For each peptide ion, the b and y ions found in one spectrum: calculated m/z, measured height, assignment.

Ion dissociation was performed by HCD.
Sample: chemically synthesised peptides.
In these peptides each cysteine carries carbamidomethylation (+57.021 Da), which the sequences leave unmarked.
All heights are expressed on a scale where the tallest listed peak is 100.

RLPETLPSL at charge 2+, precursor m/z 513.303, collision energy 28
132.102	3 "y1"
219.134	5 "y2"
270.192	1 "b2"
299.171	1 "b5²⁺"
316.187	67 "y3"
355.713	1 "b6²⁺"
429.271	2 "y4"
496.288	3 "b4"
597.336	14 "b5"
710.420	100 "b6"
894.504	7 "b8"

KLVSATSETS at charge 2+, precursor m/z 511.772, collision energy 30
106.050	53 "y1"
207.098	76 "y2"
242.186	7 "b2"
336.140	3 "y3"
341.255	26 "b3"
408.727	3 "b8²⁺"
428.287	6 "b4"
459.251	19 "b9²⁺"
499.324	14 "b5"
524.220	3 "y5"
600.372	25 "b6"
687.404	19 "b7"
816.446	100 "b8"
917.494	26 "b9"

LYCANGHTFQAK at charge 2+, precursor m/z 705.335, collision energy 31
147.113	23 "y1"
218.150	35 "y2"
277.155	39 "b2"
366.195	2 "y6²⁺"
437.185	33 "b3"
451.728	4 "y8²⁺"
459.200	2 "b8²⁺"
487.246	7 "y9²⁺"
493.277	22 "y4"
508.222	4 "b4"
567.261	100 "y10²⁺"
594.325	35 "y5"
596.764	1 "b10²⁺"
622.265	2 "b5"
648.793	50 "y11²⁺"
679.287	3 "b6"
731.383	24 "y6"
788.405	37 "y7"
816.346	9 "b7"
902.448	51 "y8"
917.393	9 "b8"
973.485	65 "y9"
1064.462	5 "b9"
1133.516	77 "y10"
1192.520	10 "b10"
1263.557	6 "b11"
1296.579	7 "y11"

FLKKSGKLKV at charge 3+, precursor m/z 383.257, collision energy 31
118.086	25 "y1"
246.181	27 "y2"
261.160	14 "b2"
272.694	4 "y5²⁺"
316.211	7 "y6²⁺"
359.265	12 "y3"
380.258	15 "y7²⁺"
444.305	100 "y8²⁺"
487.360	3 "y4"
500.848	68 "y9²⁺"
515.842	19 "b9²⁺"
544.382	11 "y5"
631.414	46 "y6"
759.509	62 "y7"
887.604	3 "y8"
902.582	7 "b8"

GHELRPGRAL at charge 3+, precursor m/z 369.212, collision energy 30
132.102	4 "y1"
195.088	42 "b2"
203.139	2 "y2"
257.161	6 "y5²⁺"
297.161	6 "b5²⁺"
324.130	10 "b3"
335.211	18 "y6²⁺"
391.753	42 "y7²⁺"
416.262	5 "y4"
437.214	1 "b4"
456.275	100 "y8²⁺"
513.314	30 "y5"
524.804	6 "y9²⁺"

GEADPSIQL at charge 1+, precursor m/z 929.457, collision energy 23
260.160	5 "y2"
373.135	3 "b4"
373.245	3 "y3"
470.188	2 "b5"
557.220	11 "b6"
557.329	73 "y5"
670.304	100 "b7"
672.356	9 "y6"
743.393	5 "y7"
798.363	50 "b8"